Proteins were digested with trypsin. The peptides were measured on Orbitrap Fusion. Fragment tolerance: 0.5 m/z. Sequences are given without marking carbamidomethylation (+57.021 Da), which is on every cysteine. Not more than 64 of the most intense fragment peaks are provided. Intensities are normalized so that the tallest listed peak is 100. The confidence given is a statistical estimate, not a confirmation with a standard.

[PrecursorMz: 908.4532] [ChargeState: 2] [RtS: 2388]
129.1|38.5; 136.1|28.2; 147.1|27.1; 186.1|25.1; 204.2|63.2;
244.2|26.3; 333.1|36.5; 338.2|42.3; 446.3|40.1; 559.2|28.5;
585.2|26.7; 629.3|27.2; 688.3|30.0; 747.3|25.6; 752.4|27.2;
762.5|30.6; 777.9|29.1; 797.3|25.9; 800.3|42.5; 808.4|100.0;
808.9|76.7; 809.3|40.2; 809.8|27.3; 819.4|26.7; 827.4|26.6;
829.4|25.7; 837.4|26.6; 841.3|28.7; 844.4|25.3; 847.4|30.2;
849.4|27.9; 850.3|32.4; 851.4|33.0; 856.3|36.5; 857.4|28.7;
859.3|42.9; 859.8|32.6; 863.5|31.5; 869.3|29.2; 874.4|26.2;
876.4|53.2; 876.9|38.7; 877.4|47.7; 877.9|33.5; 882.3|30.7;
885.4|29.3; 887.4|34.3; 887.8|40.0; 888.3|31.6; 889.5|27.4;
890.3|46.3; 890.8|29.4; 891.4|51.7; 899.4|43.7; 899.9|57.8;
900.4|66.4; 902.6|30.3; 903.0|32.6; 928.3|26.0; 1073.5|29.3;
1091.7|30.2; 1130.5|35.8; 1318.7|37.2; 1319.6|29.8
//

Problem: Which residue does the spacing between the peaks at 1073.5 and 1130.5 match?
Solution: The difference is 57.0, which corresponds to glycine (G), residue mass 57.0.

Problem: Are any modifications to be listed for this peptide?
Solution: Nope.

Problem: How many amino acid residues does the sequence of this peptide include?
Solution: 18 amino acid residues.

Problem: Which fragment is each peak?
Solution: y1-H2O = 129.1 | y1 = 147.1 | y2-H2O = 186.1 | y2 = 204.2 | y3 = 333.1 | b3 = 338.2 | y4 = 446.3 | b5 = 585.2 | b13++ = 629.3 | y6 = 688.3 | b8 = 800.3 | y16++ = 808.4 | a9 = 829.4 | parent-H2O++ = 899.4 | b10 = 928.3 | y11 = 1073.5 | y12 = 1130.5 | y14 = 1318.7 | y14 M+1 = 1319.6

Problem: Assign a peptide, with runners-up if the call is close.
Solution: VTHCSTGGGASLELLEGK [99%]

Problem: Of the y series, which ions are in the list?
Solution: y1, y2, y3, y4, y6, y11, y12, y14 and y16.

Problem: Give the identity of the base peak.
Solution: m/z 808.4 is identified as y16++, representing the last 16 residues (HCSTGGGASLELLEGK), charge 2+.

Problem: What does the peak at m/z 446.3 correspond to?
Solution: That's y4 at m/z 446.3, in other words the last 4 residues (LEGK), charge 1+.